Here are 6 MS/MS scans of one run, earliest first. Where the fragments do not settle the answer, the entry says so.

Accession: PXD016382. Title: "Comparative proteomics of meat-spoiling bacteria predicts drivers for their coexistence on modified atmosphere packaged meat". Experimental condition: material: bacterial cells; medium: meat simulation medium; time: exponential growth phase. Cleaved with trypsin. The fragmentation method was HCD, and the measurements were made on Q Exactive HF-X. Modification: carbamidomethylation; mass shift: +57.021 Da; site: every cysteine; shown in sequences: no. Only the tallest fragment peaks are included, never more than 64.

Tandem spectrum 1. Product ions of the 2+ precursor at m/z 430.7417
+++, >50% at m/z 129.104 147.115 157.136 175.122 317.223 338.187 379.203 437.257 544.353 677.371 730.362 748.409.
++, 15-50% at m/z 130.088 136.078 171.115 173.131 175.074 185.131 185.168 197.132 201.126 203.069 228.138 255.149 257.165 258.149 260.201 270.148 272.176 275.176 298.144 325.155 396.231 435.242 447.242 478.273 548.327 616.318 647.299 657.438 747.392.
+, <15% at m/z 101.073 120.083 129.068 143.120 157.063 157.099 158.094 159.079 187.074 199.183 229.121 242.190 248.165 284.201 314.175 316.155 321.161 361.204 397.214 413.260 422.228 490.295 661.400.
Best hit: LD(-h2o)NVVYR
Probability correct: 60%
Peak annotations: 175.122 is y1, 338.187 is y2, 437.257 is y3, 747.392 is y6, 325.155 is b3, 158.094 is y1-NH3, 321.161 is y2-NH3, 730.362 is y6-NH3, 422.228 is precursor-NH3^2, 136.078 is immonium Y

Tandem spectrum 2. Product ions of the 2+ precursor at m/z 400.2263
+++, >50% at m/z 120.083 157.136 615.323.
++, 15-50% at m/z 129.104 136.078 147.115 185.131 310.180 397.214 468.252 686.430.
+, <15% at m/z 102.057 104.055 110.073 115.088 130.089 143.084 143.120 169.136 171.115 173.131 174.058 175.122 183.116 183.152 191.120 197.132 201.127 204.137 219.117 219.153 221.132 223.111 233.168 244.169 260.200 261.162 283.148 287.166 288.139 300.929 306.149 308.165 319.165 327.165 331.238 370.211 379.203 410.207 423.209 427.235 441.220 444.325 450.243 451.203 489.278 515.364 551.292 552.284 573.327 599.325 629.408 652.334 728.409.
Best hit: ALFASYK
Probability correct: 99%
Peak annotations: 147.115 is y1, 310.180 is y2, 397.214 is y3, 468.252 is y4, 615.323 is y5, 308.165 is y5^2, 728.409 is y6, 185.131 is b2, 129.104 is y1-H2O, 130.089 is y1-NH3, 379.203 is y3-H2O, 450.243 is y4-H2O, 157.136 is a2, 191.120 is internal FA-CO, 219.117 is internal FA, 233.168 is internal LF-CO, 261.162 is internal LF, 288.139 is internal FAS-H2O, 306.149 is internal FAS, 120.083 is immonium F, 136.078 is immonium Y

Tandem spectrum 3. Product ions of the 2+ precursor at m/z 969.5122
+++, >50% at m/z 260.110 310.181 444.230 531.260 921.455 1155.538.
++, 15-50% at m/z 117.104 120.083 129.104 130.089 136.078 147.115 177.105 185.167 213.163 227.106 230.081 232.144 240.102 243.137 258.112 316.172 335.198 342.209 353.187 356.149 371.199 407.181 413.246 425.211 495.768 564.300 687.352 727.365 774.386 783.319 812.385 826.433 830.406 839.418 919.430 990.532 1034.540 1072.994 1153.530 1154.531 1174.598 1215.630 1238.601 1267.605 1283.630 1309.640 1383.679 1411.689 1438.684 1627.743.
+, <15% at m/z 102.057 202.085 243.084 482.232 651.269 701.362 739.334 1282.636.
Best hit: IVEALQQDDVVYQNFR as its M+1 isotope
Probability correct: 90%
Peak annotations: 564.300 is y4, 727.365 is y5, 826.433 is y6, 1283.630 is y10, 1411.689 is y11, 213.163 is b2, 342.209 is b3, 413.246 is b4, 185.167 is a2, 102.057 is immonium E, 120.083 is immonium F, 136.078 is immonium Y

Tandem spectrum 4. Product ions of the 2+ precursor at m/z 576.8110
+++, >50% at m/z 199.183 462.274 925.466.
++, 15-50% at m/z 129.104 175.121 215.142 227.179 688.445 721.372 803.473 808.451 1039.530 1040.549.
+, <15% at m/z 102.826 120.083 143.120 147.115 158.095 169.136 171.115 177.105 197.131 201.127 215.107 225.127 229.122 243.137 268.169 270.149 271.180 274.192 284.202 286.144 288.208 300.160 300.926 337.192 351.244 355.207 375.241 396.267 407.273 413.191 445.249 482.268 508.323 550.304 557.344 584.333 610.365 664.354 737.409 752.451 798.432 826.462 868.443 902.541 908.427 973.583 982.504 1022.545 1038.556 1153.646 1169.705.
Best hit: IGN(deam)DMLTFLK
Probability correct: 90%
Peak annotations: 147.115 is y1, 407.273 is y3, 508.323 is y4, 752.451 is y6, 982.504 is y8, 1039.530 is y9, 171.115 is b2, 286.144 is b3, 129.104 is y1-H2O, 143.120 is a2, 120.083 is immonium F

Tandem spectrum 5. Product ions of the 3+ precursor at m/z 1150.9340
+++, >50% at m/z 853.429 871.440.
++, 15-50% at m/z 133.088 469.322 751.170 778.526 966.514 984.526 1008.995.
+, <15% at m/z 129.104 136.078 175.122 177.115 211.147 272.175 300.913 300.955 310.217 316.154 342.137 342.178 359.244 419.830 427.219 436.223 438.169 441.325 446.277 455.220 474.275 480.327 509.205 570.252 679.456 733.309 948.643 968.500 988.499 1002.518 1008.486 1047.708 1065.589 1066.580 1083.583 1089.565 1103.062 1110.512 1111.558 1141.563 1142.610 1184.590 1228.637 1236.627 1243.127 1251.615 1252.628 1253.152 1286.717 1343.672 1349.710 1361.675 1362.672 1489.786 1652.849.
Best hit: KLNIPIVGIVDTN(-nh3)CDPDEIDYVIPANDDAIR
Probability correct: 35%
Peak annotations: 175.122 is y1, 359.244 is y3, 474.275 is y4, 871.440 is y8, 436.223 is y8^2, 984.526 is y9, 1083.583 is y10, 1361.675 is y12, 469.322 is b4, 679.456 is b6, 778.526 is b7, 948.643 is b9, 1047.708 is b10, 1103.062 is b20^2, 1184.590 is b21^2, 853.429 is y8-H2O, 427.219 is y8-H2O^2, 966.514 is y9-H2O, 1065.589 is y10-H2O, 1066.580 is y10-NH3, 1228.637 is y11-H2O, 1343.672 is y12-H2O, 1652.849 is y30-H2O^2, 441.325 is a4, 211.147 is internal IP, 310.217 is internal PIV, 316.154 is internal VDT, 342.137 is internal PDE, 455.220 is internal PDEI, 480.327 is internal PIVGI, 570.252 is internal PDEID, 136.078 is immonium Y, 1362.672 is y12 13C

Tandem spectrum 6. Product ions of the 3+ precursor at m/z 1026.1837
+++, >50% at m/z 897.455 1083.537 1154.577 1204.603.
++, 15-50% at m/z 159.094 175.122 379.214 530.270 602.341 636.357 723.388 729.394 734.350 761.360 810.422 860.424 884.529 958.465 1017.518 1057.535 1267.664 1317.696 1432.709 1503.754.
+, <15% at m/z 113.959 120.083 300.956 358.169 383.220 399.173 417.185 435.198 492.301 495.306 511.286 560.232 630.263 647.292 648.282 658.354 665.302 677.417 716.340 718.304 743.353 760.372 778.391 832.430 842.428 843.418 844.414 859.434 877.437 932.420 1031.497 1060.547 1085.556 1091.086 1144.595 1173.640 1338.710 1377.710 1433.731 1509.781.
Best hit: STFNNTIVTLTDMQGNALAWSSSGSLGFR as its M+1 isotope
Probability correct: 90%
Peak annotations: 175.122 is y1, 379.214 is y3, 492.301 is y4, 636.357 is y6, 723.388 is y7, 810.422 is y8, 897.455 is y9, 1083.537 is y10, 1154.577 is y11, 1267.664 is y12, 1338.710 is y13, 1509.781 is y15, 665.302 is b6, 778.391 is b7, 647.292 is b6-H2O, 760.372 is b7-H2O, 761.360 is b7-NH3, 860.424 is b8-NH3, 120.083 is immonium F, 159.094 is immonium W